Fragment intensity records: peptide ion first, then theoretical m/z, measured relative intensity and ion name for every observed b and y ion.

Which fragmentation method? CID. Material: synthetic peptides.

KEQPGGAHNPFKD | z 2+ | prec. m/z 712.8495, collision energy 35
258.14	6	b2
262.14	12	y2
299.15	1	b6^2
379.19	1	y6^2
386.20	16	b3
403.20	2	b8^2
409.21	6	y3
443.21	2	y8^2
460.22	9	b9^2
483.26	1	b4
506.26	46	y4
508.75	9	b10^2
520.25	13	y10^2
540.28	3	b5
582.28	40	b11^2
584.28	6	y11^2
597.30	4	b6
620.30	21	y5
646.33	94	b12^2
648.80	23	y12^2
668.34	26	b7
757.36	10	y6
805.40	34	b8
828.40	5	y7
885.42	6	y8
919.44	89	b9
942.44	7	y9
1016.49	4	b10
1039.50	100	y10
1163.56	23	b11
1167.55	6	y11
1296.60	8	y12

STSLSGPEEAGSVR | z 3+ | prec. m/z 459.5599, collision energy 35
175.12	4	y1
181.11	1	y3^2
189.09	6	b2
209.62	1	y4^2
245.14	8	y5^2
274.19	4	y2
276.12	2	b3
309.66	6	y6^2
361.22	14	y3
374.19	3	y7^2
389.20	5	b4
418.24	100	y4
422.71	12	y8^2
451.22	15	y9^2
476.24	3	b5
489.28	27	y5
494.74	5	y10^2
533.26	2	b6
551.28	5	y11^2
594.80	23	y12^2
618.32	14	y6
630.31	1	b7
645.32	1	y13^2
747.36	2	y7
759.35	5	b8
844.42	1	y8
888.39	6	b9
959.43	1	b10
988.47	1	y10
1103.49	1	b12

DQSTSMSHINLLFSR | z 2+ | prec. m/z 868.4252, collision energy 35
244.09	1	b2
262.15	6	y2
331.12	5	b3
409.22	31	y3
432.17	1	b4
437.67	1	b8^2
494.21	1	b9^2
500.29	4	y8^2
519.20	2	b5
522.30	39	y4
543.81	5	y9^2
551.24	1	b10^2
609.33	5	y10^2
635.39	22	y5
650.24	4	b6
652.84	21	y11^2
664.32	2	b12^2
703.37	35	y12^2
737.28	12	b7
737.85	12	b13^2
746.88	80	y13^2
749.43	100	y6
781.37	3	b14^2
810.91	89	y14^2
862.51	48	y7
874.34	10	b8
987.42	45	b9
999.57	68	y8
1086.61	98	y9
1101.46	14	b10
1214.55	29	b11
1217.65	38	y10
1304.68	36	y11
1327.63	31	b12
1405.73	11	y12
1474.70	13	b13
1492.76	11	y13
1561.73	2	b14
1620.82	1	y14

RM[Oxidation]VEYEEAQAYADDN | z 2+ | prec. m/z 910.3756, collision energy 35
304.14	1	b2
363.11	9	y3
403.21	3	b3
434.15	24	y4
477.21	1	b7^2
512.72	2	b8^2
532.25	11	b4
576.75	4	b9^2
597.22	43	y5
612.27	27	b10^2
668.25	35	y6
693.80	21	b11^2
695.32	16	b5
729.32	20	b12^2
786.84	14	b13^2
796.31	21	y7
824.36	25	b6
844.35	34	b14^2
867.35	20	y8
953.40	35	b7
996.39	12	y9
1024.44	46	b8
1125.43	8	y10
1152.50	87	b9
1223.54	100	b10
1288.50	8	y11
1386.60	82	b11
1417.54	2	y12
1457.64	28	b12
1516.61	1	y13
1572.66	4	b13
1687.69	1	b14